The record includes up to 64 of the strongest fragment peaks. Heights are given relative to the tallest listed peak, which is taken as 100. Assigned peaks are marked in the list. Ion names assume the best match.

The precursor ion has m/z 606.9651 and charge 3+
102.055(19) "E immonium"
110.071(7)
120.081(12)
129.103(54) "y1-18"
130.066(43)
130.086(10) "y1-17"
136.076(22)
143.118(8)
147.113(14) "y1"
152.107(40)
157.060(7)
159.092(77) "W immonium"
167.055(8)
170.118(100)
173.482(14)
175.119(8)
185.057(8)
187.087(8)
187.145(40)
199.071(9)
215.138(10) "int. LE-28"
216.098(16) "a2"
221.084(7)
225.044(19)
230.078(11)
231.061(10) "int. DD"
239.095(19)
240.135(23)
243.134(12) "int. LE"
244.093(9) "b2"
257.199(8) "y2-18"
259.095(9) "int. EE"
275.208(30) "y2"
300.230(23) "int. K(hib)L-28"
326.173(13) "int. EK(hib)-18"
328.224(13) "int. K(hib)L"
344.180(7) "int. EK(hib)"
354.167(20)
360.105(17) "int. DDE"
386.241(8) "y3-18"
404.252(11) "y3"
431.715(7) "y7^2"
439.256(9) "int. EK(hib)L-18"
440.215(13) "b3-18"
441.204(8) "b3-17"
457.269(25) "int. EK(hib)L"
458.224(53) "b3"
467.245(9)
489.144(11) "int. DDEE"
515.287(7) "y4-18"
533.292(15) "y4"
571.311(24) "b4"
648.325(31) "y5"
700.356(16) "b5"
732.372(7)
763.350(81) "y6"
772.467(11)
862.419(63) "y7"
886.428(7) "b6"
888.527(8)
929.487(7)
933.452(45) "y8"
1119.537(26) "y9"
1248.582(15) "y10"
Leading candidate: NEK(hib)LEWAVDDEEKK
Certainty: very likely
PTMs: hydroxyisobutyrylation on K3 | Monoisotopic mass: 1817.8683 Da | Precursor error: +2.8 ppm | Intensity explained: 63% | Backbone bonds with an ion: 12 of 13 | Neutral mass: 1817.873 Da | Stretches of unproven order: N1-E2

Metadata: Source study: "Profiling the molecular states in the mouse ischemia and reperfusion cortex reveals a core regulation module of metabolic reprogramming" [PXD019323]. Origin (species): Mus musculus. The digest was prepared with trypsin. Instrument: Q Exactive Plus, HCD.